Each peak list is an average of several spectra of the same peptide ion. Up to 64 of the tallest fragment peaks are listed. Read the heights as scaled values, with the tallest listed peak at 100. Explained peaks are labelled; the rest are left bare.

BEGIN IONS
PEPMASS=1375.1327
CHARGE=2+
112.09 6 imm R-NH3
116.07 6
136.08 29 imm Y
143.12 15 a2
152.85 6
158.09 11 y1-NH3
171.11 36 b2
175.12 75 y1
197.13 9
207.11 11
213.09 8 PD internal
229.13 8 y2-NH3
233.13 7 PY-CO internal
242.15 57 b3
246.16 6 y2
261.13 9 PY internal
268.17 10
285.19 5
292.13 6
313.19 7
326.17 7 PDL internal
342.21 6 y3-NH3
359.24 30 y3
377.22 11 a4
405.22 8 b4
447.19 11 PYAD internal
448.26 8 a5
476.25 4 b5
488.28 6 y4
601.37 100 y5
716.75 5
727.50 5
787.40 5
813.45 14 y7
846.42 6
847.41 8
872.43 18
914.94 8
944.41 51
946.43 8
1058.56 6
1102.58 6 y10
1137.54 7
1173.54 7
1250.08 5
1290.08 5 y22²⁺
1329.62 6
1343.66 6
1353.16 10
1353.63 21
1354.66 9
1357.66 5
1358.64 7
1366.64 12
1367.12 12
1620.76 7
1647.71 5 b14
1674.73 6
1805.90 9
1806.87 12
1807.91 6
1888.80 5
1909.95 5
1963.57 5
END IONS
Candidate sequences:
1) GLAYAPYADLVWC[+57.0215]ETSTPDLELAR with a potassium ion in place of a proton (+37.956 Da) (unlocalised), probability 0.90
Protein match: Isocitrate lyase (aceA, P0A9G6)
Residues: 276-299
Species: Escherichia coli

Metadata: The sample was taken from Escherichia coli. Fragmented using HCD.